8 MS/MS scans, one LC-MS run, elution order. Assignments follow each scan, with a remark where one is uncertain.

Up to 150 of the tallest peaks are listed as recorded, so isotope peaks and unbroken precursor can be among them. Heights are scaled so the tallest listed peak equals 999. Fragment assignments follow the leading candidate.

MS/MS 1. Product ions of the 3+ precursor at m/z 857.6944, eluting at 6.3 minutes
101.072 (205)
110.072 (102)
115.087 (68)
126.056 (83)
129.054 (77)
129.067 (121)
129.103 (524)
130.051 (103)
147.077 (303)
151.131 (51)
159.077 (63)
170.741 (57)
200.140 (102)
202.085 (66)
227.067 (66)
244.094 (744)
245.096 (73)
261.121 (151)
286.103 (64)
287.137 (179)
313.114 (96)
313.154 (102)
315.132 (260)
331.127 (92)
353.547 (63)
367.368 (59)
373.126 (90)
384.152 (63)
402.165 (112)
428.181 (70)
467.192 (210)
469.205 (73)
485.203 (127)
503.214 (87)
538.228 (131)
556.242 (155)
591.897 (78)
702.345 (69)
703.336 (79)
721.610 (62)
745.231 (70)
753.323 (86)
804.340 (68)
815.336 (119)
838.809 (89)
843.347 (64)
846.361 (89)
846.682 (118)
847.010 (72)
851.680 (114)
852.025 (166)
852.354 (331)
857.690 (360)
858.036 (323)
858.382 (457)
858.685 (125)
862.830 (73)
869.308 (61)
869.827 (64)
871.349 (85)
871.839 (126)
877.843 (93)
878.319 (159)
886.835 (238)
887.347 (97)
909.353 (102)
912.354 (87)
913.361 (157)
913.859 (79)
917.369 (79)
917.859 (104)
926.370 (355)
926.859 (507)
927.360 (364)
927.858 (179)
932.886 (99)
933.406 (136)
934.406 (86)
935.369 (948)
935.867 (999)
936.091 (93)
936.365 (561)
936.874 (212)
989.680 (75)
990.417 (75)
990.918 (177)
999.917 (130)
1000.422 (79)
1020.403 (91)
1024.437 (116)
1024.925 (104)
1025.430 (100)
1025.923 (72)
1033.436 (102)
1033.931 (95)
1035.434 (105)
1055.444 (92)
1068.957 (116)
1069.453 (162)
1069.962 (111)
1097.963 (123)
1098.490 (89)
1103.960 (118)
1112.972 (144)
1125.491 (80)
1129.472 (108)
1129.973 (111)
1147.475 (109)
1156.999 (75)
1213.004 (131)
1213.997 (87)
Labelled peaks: y1 +Q 147.077; y2 +N 261.121; b2 +AG 129.067; b3 +D 244.094; b4 +A 315.132; b5 +S 402.165; b6 +T 503.214; b8 +AK 702.345; b20++ 932.886; b22++ +NS 1033.436; b23++ +A 1068.957; b26++ +SSN 1213.004; y1-NH3 130.051; y3-NH3 331.127; y20-H2O++ 990.417; b5-H2O 384.152; b6-H2O 485.203; b7-H2O 556.242; b22-H2O++ 1024.437; b22-NH3++ 1024.925; b24-NH3++ 1103.960; b25-NH3++ 1147.475; a2 101.072; a4 287.137; b3 M+1 245.096; y20-H2O++ M+1 990.918; b22-NH3++ M+1 1025.430; b22-NH3++ M+2 1025.923; b22++ M+1 1033.931; b23++ M+1 1069.453; b23++ M+2 1069.962
Proposed peptide: AGDASTAKPPPNSTNSSGADNSASSNQ plus a potassium ion in place of a proton (+37.956 Da), site not determined
Confidence: toss-up, 40%
Competing matches: something unlisted - toss-up, 60%

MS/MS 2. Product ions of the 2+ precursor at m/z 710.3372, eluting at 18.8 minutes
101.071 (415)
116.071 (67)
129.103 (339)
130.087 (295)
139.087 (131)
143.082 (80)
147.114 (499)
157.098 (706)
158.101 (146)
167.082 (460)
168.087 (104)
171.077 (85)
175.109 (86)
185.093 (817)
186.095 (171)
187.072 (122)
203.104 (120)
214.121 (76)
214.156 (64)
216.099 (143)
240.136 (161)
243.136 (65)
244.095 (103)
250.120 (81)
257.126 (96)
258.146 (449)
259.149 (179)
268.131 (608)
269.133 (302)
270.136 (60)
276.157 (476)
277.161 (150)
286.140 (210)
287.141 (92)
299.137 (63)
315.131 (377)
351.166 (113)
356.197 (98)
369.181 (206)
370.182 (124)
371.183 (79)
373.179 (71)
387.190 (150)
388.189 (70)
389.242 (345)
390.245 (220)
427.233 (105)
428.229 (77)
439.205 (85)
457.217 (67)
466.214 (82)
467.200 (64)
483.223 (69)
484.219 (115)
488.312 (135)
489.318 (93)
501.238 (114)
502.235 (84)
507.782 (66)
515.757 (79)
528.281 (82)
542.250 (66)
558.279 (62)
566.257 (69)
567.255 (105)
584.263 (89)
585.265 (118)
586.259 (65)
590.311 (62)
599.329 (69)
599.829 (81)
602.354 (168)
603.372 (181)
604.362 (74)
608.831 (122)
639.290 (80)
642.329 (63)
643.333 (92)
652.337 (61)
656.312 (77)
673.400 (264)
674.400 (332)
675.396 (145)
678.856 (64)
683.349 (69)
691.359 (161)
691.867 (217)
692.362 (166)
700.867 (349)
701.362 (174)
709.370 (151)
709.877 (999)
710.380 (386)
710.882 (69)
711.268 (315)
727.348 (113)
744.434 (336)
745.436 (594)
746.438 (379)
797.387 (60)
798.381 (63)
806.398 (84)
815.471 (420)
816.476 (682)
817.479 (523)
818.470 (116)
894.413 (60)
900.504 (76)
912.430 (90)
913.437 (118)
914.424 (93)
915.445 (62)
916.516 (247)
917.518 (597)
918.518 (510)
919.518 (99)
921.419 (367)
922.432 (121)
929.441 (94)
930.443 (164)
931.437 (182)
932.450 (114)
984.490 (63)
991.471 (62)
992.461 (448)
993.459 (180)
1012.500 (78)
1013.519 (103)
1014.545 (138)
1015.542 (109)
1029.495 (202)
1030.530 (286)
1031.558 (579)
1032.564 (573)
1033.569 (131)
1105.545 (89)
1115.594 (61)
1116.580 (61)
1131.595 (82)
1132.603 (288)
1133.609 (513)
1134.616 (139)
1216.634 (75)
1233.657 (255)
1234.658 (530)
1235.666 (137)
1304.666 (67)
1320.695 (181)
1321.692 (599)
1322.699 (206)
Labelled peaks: y1 +K 147.114; y5 590.311; y6 +T 691.359; y7 +D 806.398; y8 +N[Deamidated] 921.419; y9 +A 992.461; y10 +L 1105.545; b2 +AD 187.072; b3 +Q 315.131; y1-H2O 129.103; y1-NH3 130.087; Imm-Q 101.071; y9 M+1 993.459
Proposed peptide: ADQLAN[Deamidated]DTENSIK
Confidence: toss-up, 45%
Competing matches: ADQLAN[Deamidated]DTENSLK - toss-up, 45%
Leucine and isoleucine cannot be told apart here.

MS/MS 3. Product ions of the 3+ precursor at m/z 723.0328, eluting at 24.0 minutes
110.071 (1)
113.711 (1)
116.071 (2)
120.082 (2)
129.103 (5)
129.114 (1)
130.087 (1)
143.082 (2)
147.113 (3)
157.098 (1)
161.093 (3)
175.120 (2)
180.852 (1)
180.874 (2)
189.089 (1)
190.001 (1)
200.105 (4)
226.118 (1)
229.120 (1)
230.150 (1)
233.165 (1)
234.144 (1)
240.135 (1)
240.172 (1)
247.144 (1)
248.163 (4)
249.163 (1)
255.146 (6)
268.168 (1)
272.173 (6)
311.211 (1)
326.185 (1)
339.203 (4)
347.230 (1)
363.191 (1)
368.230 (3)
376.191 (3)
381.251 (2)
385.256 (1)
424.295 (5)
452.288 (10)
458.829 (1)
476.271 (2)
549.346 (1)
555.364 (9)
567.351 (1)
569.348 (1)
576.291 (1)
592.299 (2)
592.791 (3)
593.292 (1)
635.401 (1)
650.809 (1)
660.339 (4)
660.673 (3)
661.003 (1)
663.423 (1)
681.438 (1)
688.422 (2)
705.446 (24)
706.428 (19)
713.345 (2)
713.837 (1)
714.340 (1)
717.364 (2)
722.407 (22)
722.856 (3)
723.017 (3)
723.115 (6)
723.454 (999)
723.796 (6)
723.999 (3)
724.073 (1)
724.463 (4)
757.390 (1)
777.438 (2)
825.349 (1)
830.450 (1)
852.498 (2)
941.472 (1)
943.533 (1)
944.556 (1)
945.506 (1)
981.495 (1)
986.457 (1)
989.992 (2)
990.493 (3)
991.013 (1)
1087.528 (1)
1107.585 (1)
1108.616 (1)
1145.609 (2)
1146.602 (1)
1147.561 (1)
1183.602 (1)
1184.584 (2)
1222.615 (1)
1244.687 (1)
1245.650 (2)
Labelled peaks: y1 +K 147.113; y2 +T 248.163; y3 +D 363.191; y4 +L 476.271; y7 +STI 777.438; y11 1107.585; y12 +N[Deamidated] 1222.615; y18++ 941.472; y19++ +P 989.992; y19+++ 660.339; b2 +ST 189.089; y1-H2O 129.103; y1-NH3 130.087; y2-H2O 230.150; y2-NH3++ 116.071; y9-H2O 945.506; y19-NH3++ 981.495; a2 161.093; parent-NH3+++ 717.364; y19+++ M+1 660.673; y19+++ M+2 661.003; y19++ M+1 990.493
Proposed peptide: STPSKDSNKN[Deamidated]GSSVSTILDTK
Confidence: very likely, 90%

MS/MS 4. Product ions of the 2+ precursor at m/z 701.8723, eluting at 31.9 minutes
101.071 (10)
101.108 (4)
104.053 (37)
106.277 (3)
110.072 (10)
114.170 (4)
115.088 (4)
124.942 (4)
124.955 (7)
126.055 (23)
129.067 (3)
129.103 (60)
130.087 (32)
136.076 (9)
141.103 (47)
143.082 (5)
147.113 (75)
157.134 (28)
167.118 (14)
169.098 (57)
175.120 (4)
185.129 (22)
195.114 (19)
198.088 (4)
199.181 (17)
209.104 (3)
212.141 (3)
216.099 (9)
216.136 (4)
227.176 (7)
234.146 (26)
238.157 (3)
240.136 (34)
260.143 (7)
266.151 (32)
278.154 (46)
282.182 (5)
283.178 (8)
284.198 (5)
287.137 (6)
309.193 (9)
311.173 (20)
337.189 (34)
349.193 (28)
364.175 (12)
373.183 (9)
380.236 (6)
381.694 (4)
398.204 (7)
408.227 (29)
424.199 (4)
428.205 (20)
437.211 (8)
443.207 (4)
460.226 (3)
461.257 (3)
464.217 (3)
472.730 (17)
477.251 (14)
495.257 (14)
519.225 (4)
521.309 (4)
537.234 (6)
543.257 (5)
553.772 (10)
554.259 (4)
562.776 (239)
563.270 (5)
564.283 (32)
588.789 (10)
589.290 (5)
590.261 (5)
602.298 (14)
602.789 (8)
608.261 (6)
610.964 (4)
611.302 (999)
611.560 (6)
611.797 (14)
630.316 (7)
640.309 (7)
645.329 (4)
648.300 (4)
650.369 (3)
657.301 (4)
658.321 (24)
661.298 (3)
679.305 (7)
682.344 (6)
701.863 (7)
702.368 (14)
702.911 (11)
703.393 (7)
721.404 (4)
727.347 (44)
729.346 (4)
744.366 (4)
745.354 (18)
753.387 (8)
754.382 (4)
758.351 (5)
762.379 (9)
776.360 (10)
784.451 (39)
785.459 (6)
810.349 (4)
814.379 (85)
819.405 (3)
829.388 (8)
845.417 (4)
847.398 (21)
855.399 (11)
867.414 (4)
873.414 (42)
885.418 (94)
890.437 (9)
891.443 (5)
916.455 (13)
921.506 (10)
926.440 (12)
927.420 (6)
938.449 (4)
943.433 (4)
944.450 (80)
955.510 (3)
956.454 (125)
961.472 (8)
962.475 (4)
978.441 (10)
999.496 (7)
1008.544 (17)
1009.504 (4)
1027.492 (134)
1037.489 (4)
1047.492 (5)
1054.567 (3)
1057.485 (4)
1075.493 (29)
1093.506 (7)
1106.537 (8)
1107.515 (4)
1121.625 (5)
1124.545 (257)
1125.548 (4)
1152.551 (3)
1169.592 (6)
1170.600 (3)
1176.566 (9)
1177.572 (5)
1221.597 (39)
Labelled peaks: y1 +K 147.113; y2 +S 234.146; y6 682.344; y7 +A 753.387; y8 +H 890.437; y9 +A 961.472; y11 +SQ 1176.566; y11++ 588.789; y12++ +L 645.329; b2 +LL 227.176; b6 650.369; b7 +A 721.404; b9 +YA 955.510; b10 +V 1054.567; b11 +D 1169.592; y1-H2O 129.103; y1-NH3 130.087; y2-H2O 216.136; y8-NH3 873.414; y8-NH3++ 437.211; y9-NH3 944.450; y9-NH3++ 472.730; b11-NH3 1152.551; a2 199.181; Imm-Q 101.071; Imm-K 101.108; Imm-H 110.072; Imm-Y 136.076; y11++ M+1 589.290; y8 M+1 891.443; y9 M+1 962.475; b11 M+1 1170.600; y11 M+1 1177.572
Proposed peptide: LLSQAHAYAVDSK
Confidence: long shot, 25%
Competing matches: something unlisted - likely, 75%

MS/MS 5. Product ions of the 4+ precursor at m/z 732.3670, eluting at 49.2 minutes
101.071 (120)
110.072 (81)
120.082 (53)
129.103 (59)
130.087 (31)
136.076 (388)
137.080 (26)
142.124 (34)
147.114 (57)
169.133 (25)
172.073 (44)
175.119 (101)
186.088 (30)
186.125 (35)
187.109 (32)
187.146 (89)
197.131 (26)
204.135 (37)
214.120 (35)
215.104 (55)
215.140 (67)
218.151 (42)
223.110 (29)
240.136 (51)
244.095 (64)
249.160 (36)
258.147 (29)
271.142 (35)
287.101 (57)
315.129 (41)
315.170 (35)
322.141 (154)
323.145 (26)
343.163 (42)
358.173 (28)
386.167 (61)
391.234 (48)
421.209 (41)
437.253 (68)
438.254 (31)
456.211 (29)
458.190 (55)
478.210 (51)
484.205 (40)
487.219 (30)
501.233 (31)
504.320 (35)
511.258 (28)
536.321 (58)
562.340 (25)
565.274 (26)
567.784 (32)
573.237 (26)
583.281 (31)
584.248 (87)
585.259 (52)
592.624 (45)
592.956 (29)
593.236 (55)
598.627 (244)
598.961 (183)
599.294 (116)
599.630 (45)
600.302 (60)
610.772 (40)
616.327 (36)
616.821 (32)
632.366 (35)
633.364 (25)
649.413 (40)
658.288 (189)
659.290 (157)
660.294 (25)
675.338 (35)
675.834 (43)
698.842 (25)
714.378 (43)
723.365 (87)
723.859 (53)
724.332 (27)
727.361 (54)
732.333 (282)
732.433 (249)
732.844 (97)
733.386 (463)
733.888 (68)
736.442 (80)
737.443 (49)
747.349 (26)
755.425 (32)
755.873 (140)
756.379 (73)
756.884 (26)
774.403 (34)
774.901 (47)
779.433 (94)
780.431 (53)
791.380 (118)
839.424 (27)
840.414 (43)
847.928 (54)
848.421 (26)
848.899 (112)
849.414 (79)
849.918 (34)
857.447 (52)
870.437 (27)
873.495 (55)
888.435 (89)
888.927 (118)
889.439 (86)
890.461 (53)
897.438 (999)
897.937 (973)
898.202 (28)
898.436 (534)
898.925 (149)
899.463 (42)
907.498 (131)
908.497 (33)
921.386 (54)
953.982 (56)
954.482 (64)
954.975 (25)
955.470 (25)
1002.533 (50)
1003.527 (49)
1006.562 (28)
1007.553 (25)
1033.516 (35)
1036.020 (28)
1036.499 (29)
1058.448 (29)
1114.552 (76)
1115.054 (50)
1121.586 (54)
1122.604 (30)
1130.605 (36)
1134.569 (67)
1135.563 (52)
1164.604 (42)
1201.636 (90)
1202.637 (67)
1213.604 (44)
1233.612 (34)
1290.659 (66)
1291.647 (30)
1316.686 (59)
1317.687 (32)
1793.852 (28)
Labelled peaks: y1 +R 175.119; y3 +YV 437.253; y4 +V 536.321; y5 +I 649.413; y6 +S 736.442; y7 +H 873.495; y8 +E 1002.533; y9 +Q 1130.605; y10 +A 1201.636; y11 +D 1316.686; y12++ +H 727.361; y13++ +G 755.873; y15++ +GE 848.899; y16 +P 1793.852; y16++ 897.438; y16+++ 598.627; y17++ +I 953.982; y20++ +SAY 1114.552; y22++ +VV 1213.604; b2 +LT 215.140; b5 +N[Deamidated]GN 501.233; b9 857.447; b18++ 898.925; y5-NH3 632.366; y16-H2O++ 888.435; y16-NH3++ 888.927; y24-NH3++ 1290.659; b2-H2O 197.131; b5-NH3 484.205; b6-NH3 583.281; b9-H2O 839.424; b9-NH3 840.414; a2 187.146; int GN 172.073; int NV-CO 186.125; int VS 187.109; int NV 214.120; int VSA-H2O 240.136; int GEG 244.095; int VSA 258.147; int GNV 271.142; int N[Deamidated]GN 287.101; int DAQ 315.129; int SAY 322.141; int N[Deamidated]GNV 386.167; int VSAY 421.209; int PGEGH 478.210; int PGEGHD 593.236; Imm-Q 101.071; Imm-H 110.072; Imm-Y 136.076; Imm-Y M+1 137.080; int SAY M+1 323.145; y3 M+1 438.254; y16+++ M+1 598.961; y16+++ M+2 599.294; y16+++ M+3 599.630; y5-NH3 M+1 633.364; y6 M+1 737.443; y13++ M+1 756.379; y13++ M+2 756.884; y16++ M+1 897.937; y16++ M+2 898.436; y17++ M+1 954.482; y8 M+1 1003.527; y20++ M+1 1115.054; y10 M+1 1202.637; y11 M+1 1317.687
Proposed peptide: LTN[Deamidated]GNVVSAYIPGEGHDAQEHSIVYVR
Confidence: very likely, 90%
Competing matches: LTNGN[Deamidated]VVSAYIPGEGHDAQEHSIVYVR - long shot, 5%
These differ only in where the modification sits.

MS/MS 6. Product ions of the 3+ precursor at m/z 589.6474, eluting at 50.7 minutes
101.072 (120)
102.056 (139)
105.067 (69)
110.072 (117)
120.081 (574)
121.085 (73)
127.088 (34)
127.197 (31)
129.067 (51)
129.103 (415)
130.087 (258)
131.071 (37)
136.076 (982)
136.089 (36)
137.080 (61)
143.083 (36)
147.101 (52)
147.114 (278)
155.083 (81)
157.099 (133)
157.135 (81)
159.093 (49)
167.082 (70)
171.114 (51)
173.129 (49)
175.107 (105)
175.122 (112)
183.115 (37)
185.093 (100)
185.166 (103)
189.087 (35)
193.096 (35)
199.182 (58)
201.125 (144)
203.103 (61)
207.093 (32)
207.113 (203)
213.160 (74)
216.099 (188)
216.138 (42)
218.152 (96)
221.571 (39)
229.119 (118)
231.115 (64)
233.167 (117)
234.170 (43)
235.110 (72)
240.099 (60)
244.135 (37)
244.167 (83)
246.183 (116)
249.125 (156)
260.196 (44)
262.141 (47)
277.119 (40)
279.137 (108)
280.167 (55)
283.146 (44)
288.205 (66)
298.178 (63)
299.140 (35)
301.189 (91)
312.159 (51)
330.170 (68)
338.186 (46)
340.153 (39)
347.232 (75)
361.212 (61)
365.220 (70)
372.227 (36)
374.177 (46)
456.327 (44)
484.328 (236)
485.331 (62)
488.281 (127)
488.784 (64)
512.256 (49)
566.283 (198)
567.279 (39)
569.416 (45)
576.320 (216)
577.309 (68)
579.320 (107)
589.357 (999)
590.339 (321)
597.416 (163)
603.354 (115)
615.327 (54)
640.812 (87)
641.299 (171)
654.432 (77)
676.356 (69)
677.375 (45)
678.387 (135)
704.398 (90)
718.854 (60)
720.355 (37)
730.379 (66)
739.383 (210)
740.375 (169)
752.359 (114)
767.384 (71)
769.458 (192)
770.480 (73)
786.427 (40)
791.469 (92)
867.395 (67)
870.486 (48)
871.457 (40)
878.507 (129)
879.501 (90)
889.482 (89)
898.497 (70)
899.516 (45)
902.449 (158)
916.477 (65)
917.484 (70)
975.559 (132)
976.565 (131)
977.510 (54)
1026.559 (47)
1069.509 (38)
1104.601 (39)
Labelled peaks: y1 +K 147.114; y2 +A 218.152; y3 +F 365.220; y3++ 183.115; y4 +M[Oxidation] 512.256; y5 +E 641.299; y6 +V 740.375; b4 484.328; b5 +L 597.416; b6 +G 654.432; b7 +D 769.458; b8 +E 898.497; b9 +Q 1026.559; y1-H2O 129.103; y1-NH3 130.087; y2-NH3 201.125; b2-NH3++ 127.088; a5 569.416; Imm-Q 101.072; Imm-E 102.056; Imm-F 120.081; Imm-F M+1 121.085; b4 M+1 485.331
Proposed peptide: RLTLLGDEQVEM[Oxidation]FAK isolated at M+1
Confidence: near certain, 99%

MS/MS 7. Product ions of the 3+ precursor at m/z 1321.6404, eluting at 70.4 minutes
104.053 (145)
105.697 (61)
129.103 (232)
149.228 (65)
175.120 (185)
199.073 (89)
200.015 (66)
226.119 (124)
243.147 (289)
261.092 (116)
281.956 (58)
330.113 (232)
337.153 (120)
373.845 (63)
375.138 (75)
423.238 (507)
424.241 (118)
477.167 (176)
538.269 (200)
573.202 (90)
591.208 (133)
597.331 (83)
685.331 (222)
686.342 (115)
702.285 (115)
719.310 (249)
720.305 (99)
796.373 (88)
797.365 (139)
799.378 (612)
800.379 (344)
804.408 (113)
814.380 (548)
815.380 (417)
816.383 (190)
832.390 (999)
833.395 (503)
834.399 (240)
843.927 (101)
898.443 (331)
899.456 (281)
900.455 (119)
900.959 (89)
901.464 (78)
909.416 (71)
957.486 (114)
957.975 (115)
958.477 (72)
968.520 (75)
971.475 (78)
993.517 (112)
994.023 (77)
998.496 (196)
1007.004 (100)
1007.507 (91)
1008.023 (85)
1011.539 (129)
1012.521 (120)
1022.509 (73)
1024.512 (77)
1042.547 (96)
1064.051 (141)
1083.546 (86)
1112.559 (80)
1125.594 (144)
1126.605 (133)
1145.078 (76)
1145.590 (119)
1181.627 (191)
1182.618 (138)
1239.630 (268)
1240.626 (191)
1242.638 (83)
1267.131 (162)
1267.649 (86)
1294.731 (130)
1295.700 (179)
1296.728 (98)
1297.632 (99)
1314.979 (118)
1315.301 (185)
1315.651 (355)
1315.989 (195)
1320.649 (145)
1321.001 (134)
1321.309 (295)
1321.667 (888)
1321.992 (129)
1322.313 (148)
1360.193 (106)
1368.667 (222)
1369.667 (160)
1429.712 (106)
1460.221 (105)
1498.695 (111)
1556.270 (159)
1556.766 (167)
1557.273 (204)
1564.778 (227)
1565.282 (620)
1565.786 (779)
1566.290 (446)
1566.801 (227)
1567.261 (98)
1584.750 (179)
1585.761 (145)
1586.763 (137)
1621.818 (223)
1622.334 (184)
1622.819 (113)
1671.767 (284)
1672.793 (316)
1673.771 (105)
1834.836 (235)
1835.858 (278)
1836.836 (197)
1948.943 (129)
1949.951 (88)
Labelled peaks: y1 +R 175.120; y3 +TF 423.238; y4 +D 538.269; y5 +F 685.331; y6 +N 799.378; y7 +V 898.443; y8 +L 1011.539; y9 +N 1125.594; y10 +N 1239.630; y11 +E 1368.667; y13 +SE 1584.750; y14 +S 1671.767; y15 +Y 1834.836; y25++ 1460.221; y27++ +PL 1565.282; y28++ +L 1621.818; b4 477.167; b5 +N 591.208; b6 +K 719.310; b7 +L 832.390; b9 +PL 1042.547; b11 +SL 1242.638; b17++ 957.975; b19++ +VI 1064.051; b20++ +Y 1145.590; y8-H2O 993.517; y15-NH3++ 909.416; y27-H2O++ 1556.270; b2-H2O 199.073; b3-H2O 330.113; b5-H2O 573.202; b6-NH3 702.285; b7-H2O 814.380; b9-H2O 1024.512; b10-NH3 1112.559; b12-H2O 1295.700; b18-H2O++ 998.496; parent-H2O+++ 1314.979; int NK 243.147; int ME 261.092; int MEN 375.138; int PLSLAD 597.331; Imm-M 104.053; y3 M+1 424.241; y6 M+1 800.379; b7-H2O M+1 815.380; b7-H2O M+2 816.383; b7 M+1 833.395; b7 M+2 834.399; b17++ M+1 958.477; y9 M+1 1126.605; y10 M+1 1240.626; y11 M+1 1369.667; y27-H2O++ M+1 1556.766; y27-H2O++ M+2 1557.273; y27++ M+1 1565.786; y27++ M+2 1566.290; y27++ M+3 1566.801; y13 M+1 1585.761; y13 M+2 1586.763
Proposed peptide: ESMENKLPLSLADKENN[Deamidated]VIYSSEENNLVNFDTFR isolated at M+2
Confidence: toss-up, 50%
Competing matches: ESMENKLPLSLADKEN[Deamidated]NVIYSSEENNLVNFDTFR isolated at M+2 - long shot, 35%; something unlisted - long shot, 15%

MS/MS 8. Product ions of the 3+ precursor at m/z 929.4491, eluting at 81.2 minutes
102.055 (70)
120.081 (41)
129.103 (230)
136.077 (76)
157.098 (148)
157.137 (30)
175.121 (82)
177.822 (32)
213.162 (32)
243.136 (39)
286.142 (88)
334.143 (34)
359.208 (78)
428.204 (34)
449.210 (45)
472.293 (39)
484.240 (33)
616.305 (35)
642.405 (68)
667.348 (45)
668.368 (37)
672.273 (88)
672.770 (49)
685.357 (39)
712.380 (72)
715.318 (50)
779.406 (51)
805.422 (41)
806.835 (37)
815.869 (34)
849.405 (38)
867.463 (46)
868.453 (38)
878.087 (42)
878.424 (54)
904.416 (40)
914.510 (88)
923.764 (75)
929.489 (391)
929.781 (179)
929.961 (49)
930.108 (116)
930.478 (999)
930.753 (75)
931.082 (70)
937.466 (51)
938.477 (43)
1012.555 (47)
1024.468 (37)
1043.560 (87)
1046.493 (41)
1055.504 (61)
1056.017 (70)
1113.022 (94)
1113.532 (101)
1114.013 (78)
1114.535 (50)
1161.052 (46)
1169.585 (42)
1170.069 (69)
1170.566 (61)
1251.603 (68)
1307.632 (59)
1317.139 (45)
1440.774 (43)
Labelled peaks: y1 +R 175.121; y3 +PS 359.208; y4 +I 472.293; y6 +GL 642.405; y9 +GSQ 914.510; y10 +E 1043.560; y19++ 1055.504; y20++ +D 1113.022; y21++ +L 1169.585; b2 +GV 157.098; b3 +E 286.142; b4 +Y 449.210; y19-H2O++ 1046.493; y21-NH3++ 1161.052; a2 129.103; parent-NH3+++ 923.764; int LE 243.136; Imm-E 102.055; Imm-Y 136.077; y20++ M+1 1113.532
Proposed peptide: GVEYLDLEEEQLSSLEGSQGLIPSR with a potassium ion in place of a proton (+37.956 Da); the site is not settled
Confidence: toss-up, 40%
Competing matches: something unlisted - toss-up, 60%

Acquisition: The sample analysed here came from Saccharomyces cerevisiae. The sample: material: mitochondria; genotype: fmp40 deletion; method: Orbitrap Exploris 480, DDA positive mode. Cleaved with trypsin. Tandem mass spectra were obtained by HCD.